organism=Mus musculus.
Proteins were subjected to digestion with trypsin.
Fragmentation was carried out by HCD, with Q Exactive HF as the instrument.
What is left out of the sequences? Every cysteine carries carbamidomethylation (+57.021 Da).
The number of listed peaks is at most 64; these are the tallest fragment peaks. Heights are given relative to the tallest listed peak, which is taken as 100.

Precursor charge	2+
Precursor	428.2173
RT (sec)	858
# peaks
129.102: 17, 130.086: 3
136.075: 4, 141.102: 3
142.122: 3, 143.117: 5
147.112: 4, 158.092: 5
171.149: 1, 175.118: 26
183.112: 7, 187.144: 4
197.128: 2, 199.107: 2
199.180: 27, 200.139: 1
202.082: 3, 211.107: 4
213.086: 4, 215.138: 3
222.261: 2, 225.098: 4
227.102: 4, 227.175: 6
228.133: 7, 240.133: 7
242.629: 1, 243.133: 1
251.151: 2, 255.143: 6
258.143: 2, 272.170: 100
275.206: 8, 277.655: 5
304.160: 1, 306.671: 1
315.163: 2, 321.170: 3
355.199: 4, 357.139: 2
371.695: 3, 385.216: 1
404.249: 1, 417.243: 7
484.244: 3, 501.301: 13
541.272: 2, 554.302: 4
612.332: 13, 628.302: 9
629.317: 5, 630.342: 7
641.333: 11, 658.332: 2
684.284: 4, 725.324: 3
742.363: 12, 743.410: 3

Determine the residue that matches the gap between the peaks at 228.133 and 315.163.
A gap of 87.030 fits serine (S), residue mass 87.032.

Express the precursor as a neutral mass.
The expression (m/z − 1.00728) × 2 evaluates to 854.420 Da.

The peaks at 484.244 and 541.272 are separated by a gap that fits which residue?
The gap comes to 57.028. The residue that fits is glycine (G), residue mass 57.021.

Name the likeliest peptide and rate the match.
INSGPDPR
ID confidence: very high, 99%

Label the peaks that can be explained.
y1 175.118
y2 272.170
y4 484.244
y4^2 242.629
y5 541.272
y6 628.302
b2 228.133
b3 315.163
y1-17 158.092
y2-17 255.143
y7-17 725.324
b2-17 211.107
a2 200.139
internal NS 202.082
internal PD 213.086
internal SGPD 357.139

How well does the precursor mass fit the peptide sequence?
Computed m/z 428.2196, giving -5.4 ppm error.